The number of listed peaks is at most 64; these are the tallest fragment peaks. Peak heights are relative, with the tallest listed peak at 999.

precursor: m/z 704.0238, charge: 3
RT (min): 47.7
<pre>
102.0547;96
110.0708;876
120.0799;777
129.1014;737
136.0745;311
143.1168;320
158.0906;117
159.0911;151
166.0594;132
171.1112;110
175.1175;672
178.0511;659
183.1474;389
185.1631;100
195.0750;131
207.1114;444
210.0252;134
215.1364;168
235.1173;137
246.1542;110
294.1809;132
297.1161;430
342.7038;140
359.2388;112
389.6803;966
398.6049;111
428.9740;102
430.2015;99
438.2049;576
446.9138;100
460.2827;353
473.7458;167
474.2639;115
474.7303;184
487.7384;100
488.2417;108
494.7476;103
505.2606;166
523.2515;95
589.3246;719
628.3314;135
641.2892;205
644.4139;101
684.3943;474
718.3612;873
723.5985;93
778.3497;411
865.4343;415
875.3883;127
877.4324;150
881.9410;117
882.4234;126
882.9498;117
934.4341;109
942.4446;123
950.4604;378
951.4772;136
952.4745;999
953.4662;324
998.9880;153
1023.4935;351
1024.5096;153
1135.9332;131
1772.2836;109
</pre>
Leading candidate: LPHNRPTGDVASFEETLAR [99%]
Modifications: none; Calculated mass: 2109.0603 Da; Backbone bonds with an ion: 13 of 18; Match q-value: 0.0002; From protein: Rhodanese domain-containing protein (SCO0621, Q9RD61); Location: 173-191; Organism: Streptomyces coelicolor; Stretches of unproven order: N4-D9
What each peak is:
102.0547  E immonium
110.0708  H immonium
120.0799  F immonium
143.1168  internal VA-CO
158.0906  y1-NH3
171.1112  internal VA
175.1175  y1
183.1474  a2
215.1364  internal TL
235.1173  internal PH
246.1542  y2
359.2388  y3
460.2827  y4
494.7476  b9²⁺
505.2606  internal PHNR
589.3246  y5
718.3612  y6
865.4343  y7
881.9410  y16²⁺
950.4604  y17²⁺
952.4745  y8
998.9880  y18²⁺
1023.4935  y9

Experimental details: The biological source of the sample is Streptomyces coelicolor A3(2). Conditions of this sample: strain: A3(2); material: 70S ribosome fraction; genotype: wild type; treatment: untreated. Digest: trypsin. For these measurements the instrument was Q Exactive and fragmentation was done by HCD.